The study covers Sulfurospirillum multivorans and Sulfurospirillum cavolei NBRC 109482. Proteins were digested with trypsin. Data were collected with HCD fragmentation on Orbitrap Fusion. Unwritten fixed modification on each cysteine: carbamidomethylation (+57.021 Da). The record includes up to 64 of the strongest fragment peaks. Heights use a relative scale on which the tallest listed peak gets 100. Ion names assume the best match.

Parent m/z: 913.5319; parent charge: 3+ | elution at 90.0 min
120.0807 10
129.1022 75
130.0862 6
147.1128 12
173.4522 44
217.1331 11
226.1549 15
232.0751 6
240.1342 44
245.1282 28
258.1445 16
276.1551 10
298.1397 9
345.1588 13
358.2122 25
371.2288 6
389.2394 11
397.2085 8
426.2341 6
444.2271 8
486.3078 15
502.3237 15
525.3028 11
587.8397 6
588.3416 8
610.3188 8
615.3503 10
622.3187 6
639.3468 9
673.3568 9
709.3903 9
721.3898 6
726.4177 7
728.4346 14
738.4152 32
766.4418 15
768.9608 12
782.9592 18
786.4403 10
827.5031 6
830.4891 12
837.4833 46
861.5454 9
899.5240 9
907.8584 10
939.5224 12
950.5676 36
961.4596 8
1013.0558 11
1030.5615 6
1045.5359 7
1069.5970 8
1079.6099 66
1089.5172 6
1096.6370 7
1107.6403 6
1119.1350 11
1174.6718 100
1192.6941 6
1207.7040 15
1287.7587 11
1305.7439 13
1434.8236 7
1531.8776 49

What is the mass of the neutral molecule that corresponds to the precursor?
It comes to 2737.574 Da, via (m/z − 1.00728) × 3.

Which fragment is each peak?
- y1 +K, 147.11
- y2 +E, 276.16
- y3 +L, 389.24
- y4 +L, 502.32
- y7 +FLV, 861.55
- y10 +PTD, 1174.67
- y10(2+), 587.84
- y11 +L, 1287.76
- y12 +F, 1434.82
- y13 +P, 1531.88
- y13(2+), 766.44
- y14(2+) +K, 830.49
- y19(2+), 1107.64
- y21(2+) +AV, 1192.69
- y23(2+) +PE, 1305.74
- b2 +KP, 226.15
- b4 +EA, 426.23
- b5 +V, 525.30
- b6 +N, 639.35
- b7 +V, 738.42
- b8 +V, 837.48
- b9 +L, 950.57
- b10 +E, 1079.61
- b11 +K, 1207.70
- b13(2+) +PF, 726.42
- b14(2+) +L, 782.96
- b17(2+) +PTD, 939.52
- b18(2+) +F, 1013.06
- b19(2+) +L, 1069.60
- b20(2+) +V, 1119.14
- y1-H2O, 129.10
- y1-NH3, 130.09
- y2-H2O, 258.14
- y3-H2O, 371.23
- b6-NH3, 622.32
- b7-NH3, 721.39
- precursor-NH3(3+), 907.86
- internal PF-CO, 217.13
- internal PF, 245.13
- internal PEA, 298.14
- internal PFL, 358.21
- internal PEAV, 397.21
- internal KPFL, 486.31
- internal PEAVNV, 610.32
- internal PTDFLV, 673.36
- imm(F), 120.08
- y10(2+) 13C, 588.34

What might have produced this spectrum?
  KPEAVNVVLEKPFLPTDFLVLLEK (prob. 99%)

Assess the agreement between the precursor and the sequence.
Using the theoretical m/z of 913.5296, one obtains an error of +2.5 ppm.